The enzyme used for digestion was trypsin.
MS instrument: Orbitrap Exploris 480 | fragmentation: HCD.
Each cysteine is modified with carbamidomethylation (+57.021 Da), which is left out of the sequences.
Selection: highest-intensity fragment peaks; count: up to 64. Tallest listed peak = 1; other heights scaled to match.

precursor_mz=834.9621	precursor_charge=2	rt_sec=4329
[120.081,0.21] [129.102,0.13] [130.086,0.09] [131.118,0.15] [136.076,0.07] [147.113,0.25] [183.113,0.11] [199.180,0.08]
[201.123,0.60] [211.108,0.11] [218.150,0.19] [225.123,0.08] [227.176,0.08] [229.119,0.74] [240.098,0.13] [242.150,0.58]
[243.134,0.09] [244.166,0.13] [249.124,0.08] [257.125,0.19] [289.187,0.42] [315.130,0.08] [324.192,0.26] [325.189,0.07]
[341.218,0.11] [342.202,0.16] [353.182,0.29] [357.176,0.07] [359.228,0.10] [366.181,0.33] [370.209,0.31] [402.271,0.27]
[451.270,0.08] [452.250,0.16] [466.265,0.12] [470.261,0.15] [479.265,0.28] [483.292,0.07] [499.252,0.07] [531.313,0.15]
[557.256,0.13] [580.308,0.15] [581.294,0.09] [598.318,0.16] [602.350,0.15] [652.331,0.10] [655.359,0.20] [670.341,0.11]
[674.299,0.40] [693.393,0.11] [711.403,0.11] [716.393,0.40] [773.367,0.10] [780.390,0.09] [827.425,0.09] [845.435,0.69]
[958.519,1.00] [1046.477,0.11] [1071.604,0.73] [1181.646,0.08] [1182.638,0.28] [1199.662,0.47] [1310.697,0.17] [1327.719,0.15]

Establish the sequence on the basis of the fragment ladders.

The 2+ precursor ion, m/z 834.9621, has neutral mass 1667.910 Da.

Series: y; read from: C-terminus; start: water plus a proton (19.018):
y1 147.113: +128.095 = K
y2 218.150: +71.037 = A
y3 289.187: +71.037 = A
y4 402.271: +113.084 = L/I
y5 531.313: +129.042 = E
y6 602.350: +71.037 = A
y7 716.393: +114.043 = N
y8 845.435: +129.042 = E
y9 958.519: +113.084 = L/I
y10 1071.604: +113.085 = L/I
y11 1199.662: +128.058 = Q
y12 1327.719: +128.057 = Q
Intact peptide (MH+) less the final y ion: 341.20 = an unresolved gap

Starting from a proton (1.007), the b series reads from the N-terminus:
b2 229.119: +228.112 = a gap consistent with D + L/I, or E + V, or M + P
b3 342.202: +113.083 = L/I
b4 470.261: +128.059 = Q
b5 598.318: +128.057 = Q
b6 711.403: +113.085 = L/I

So far the sequence reads [gap 228.112]LQQLLENAELAAK, with masses in place of the unread parts. L stands for leucine or isoleucine, which have the same mass.

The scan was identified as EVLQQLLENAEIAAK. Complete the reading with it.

Gap 228.112 -> EV (228.111)
Its calculated mass is 1667.909 Da, and the precursor gives 1667.910.

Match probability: 99%
Peak annotations: 129.102 y1-H2O, 130.086 y1-NH3, 147.113 y1, 199.180 int. LL-CO, 201.123 a2, 211.108 b2-H2O, 218.150 y2, 225.123 int. LE-H2O, 227.176 int. LL, 229.119 b2, 242.150 int. LQ, 243.134 int. LE, 257.125 int. QQ, 289.187 y3, 315.130 int. ENA, 324.192 b3-H2O, 341.218 int. VLQ, 342.202 b3, 357.176 int. LEN, 370.209 int. LQQ, 402.271 y4, 452.250 b4-H2O, 470.261 b4, 483.292 int. LQQL, 531.313 y5, 580.308 b5-H2O, 581.294 b5-NH3, 598.318 b5, 602.350 y6, 655.359 y12-H2O++, 693.393 b6-H2O, 711.403 b6, 716.393 y7, 827.425 y8-H2O, 845.435 y8, 958.519 y9, 1071.604 y10, 1181.646 y11-H2O, 1182.638 y11-NH3, 1199.662 y11, 1310.697 y12-NH3, 1327.719 y12